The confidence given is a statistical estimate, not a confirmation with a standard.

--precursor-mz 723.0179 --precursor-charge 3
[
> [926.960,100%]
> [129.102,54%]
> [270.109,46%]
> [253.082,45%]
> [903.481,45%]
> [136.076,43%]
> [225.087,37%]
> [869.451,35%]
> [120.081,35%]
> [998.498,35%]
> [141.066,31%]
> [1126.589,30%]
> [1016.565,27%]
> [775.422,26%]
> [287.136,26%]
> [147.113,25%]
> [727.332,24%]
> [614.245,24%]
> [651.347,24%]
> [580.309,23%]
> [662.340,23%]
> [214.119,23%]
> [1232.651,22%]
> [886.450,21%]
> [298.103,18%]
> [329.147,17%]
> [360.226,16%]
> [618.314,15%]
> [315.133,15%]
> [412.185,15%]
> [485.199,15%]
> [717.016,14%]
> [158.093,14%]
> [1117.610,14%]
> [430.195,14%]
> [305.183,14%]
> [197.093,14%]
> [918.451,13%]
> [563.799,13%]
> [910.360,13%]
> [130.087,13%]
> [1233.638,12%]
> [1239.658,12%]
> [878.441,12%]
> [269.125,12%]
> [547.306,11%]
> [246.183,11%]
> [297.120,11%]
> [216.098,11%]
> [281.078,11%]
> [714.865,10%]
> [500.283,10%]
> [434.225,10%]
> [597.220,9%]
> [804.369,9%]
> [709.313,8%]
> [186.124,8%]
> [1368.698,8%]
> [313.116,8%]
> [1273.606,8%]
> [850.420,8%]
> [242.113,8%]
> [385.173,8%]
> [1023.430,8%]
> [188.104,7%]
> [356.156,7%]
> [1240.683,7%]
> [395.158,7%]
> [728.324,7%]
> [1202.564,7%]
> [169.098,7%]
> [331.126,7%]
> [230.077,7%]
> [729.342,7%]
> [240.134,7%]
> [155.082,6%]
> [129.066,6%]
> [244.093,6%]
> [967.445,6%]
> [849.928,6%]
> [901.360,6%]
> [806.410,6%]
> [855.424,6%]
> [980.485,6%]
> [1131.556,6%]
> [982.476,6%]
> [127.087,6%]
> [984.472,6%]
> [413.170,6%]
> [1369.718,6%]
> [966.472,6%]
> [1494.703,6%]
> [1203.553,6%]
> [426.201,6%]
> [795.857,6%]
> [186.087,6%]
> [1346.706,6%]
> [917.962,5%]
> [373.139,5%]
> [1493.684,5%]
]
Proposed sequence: [Carbamidomethyl]-QEPGSNEEIKEFAAGYNVK
Chance of being right: 0.80
Also possible: QE[Carbamidomethyl]PGSNEEIKEFAAGYNVK - 0.05
The doubt is over which residue is modified.
Protein: Phospholipid hydroperoxide glutathione peroxidase GPX4 (GPX4, P36969) | Species: Homo sapiens
What each peak is for the first candidate: 926.960 [y17^2+], 129.102 [y1-18], 136.076 [imm(Y)], 869.451 [y8], 120.081 [imm(F)], 998.498 [y9], 1126.589 [y10], 287.136 [a2], 147.113 [y1], 614.245 [int. PGSNEE], 651.347 [y6], 580.309 [y5], 214.119 [int. NV], 298.103 [b2-17], 360.226 [y3], 315.133 [b2], 412.185 [b3], 485.199 [int. PGSNE], 717.016 [parent-18^3+], 158.093 [a1], 918.451 [y17-17^2+], 563.799 [y10^2+], 910.360 [b8-18], 130.087 [y1-17], 1239.658 [y11], 878.441 [y16^2+], 246.183 [y2], 297.120 [b2-18], 216.098 [int. NE-28], 186.124 [int. NV-28], 1368.698 [y12], 313.116 [int. SNE-18], 242.113 [int. PGS], 1023.430 [b9-18], 356.156 [int. PGSN], 395.158 [b3-17], 331.126 [int. SNE], 155.082 [int. PG], 129.066 [int. AG], 244.093 [int. NE], 849.928 [y15^2+], 806.410 [y14^2+], 980.485 [y9-18], 982.476 [y18-18^2+], 127.087 [int. PG-28], 186.087 [b1], 917.962 [y17-18^2+], 373.139 [int. NEE]

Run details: Sample: Homo sapiens. Sample conditions: strain: A375; material: cell lysate; genotype: overexpression of Flag-GPX4; extract: anti-Flag immunoprecipitation. The digestion used trypsin. Run on LTQ Orbitrap, fragmented with HCD.